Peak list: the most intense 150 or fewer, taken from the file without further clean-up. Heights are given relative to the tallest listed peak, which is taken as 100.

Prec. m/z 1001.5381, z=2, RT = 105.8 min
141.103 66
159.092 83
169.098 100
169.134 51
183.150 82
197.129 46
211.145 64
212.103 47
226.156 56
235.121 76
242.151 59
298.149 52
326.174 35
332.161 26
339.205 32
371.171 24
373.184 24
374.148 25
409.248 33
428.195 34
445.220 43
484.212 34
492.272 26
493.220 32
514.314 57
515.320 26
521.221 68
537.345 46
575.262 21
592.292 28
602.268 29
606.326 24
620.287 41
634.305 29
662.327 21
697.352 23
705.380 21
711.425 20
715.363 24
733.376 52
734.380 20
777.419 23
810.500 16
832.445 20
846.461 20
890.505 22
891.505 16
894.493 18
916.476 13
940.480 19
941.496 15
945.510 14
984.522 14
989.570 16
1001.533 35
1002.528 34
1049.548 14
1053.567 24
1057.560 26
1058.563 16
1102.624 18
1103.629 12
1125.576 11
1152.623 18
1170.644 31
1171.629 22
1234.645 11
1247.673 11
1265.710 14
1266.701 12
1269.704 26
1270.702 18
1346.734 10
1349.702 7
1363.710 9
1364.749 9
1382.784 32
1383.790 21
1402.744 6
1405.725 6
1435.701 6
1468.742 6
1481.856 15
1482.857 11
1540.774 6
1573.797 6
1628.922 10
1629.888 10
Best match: GMGGAFVLVLYDEIKKYV - 0.99
Formula: C95H148N20O25S; Precursor error: -1.4 ppm; Bond coverage: 9 of 17; Species: Mus musculus; Residues whose order the peaks leave open: G1-A5, D12-I14, K16-V18
Annotation: b5 = 374.148; y3 = 409.248; a6 = 493.220; b6 = 521.221; y4 = 537.345; a7 = 592.292; b7-H2O = 602.268; b7 = 620.287; a8 = 705.380; b8-H2O = 715.363; b8 = 733.376; b8 M+1 = 734.380; b9 = 832.445; y7 = 894.493; b10 = 945.510; y8 = 1057.560; y8 M+1 = 1058.563; y9-H2O = 1152.623; y9 = 1170.644; y10 = 1269.704; y10 M+1 = 1270.702; y11 = 1382.784; y11 M+1 = 1383.790; y12 = 1481.856; y12 M+1 = 1482.857; y13 = 1628.922

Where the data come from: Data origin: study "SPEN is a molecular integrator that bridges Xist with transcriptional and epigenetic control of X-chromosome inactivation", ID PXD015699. This sample is of Mus musculus origin. Experimental condition: material: nuclear extract; extract: GFP-trap immunoprecipitate. Proteins were subjected to digestion with trypsin. The measurements used Q Exactive HF-X as the mass spectrometer and HCD for fragmentation.